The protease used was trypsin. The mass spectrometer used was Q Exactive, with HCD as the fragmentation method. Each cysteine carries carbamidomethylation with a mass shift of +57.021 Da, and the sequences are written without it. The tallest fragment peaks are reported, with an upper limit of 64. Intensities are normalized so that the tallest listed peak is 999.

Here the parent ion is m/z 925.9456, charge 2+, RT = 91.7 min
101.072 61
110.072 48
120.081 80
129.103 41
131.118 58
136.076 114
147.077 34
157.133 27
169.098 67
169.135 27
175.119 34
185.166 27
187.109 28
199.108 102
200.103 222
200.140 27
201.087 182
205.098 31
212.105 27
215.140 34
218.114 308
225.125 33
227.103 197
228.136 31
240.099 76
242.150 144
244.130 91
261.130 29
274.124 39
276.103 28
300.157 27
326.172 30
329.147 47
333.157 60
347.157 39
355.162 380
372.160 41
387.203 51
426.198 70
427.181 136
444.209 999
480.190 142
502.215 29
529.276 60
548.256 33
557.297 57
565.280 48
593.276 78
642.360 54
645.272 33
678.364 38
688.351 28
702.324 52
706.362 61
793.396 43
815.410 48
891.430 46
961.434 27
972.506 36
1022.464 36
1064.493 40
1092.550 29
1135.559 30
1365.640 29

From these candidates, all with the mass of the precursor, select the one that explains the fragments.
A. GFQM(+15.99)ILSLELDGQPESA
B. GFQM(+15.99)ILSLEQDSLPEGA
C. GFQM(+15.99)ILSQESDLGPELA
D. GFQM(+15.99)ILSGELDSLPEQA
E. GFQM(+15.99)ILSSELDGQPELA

Choice D, GFQM(+15.99)ILSGELDSLPEQA. Matching the b and y ions to the spectrum gives 6 for A, 8 for B, 7 for C, 11 for D and 7 for E.

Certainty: very strong, 99%
Assignments:
101.072,Q immonium
120.081,F immonium
199.108,internal PE-28
200.103,y2-18
201.087,y2-17
205.098,b2
218.114,y2
227.103,internal PE
261.130,internal M(+15.99)I
276.103,internal QM(+15.99)
300.157,internal GEL
329.147,y3-18
333.157,b3
347.157,y3
355.162,internal PEQ
426.198,y4-18
427.181,y4-17
444.209,y4
480.190,b4
529.276,b5-64
557.297,y5
565.280,a5
593.276,b5
642.360,b6-64
678.364,a6
688.351,b6-18
706.362,b6
793.396,b7
1092.550,b10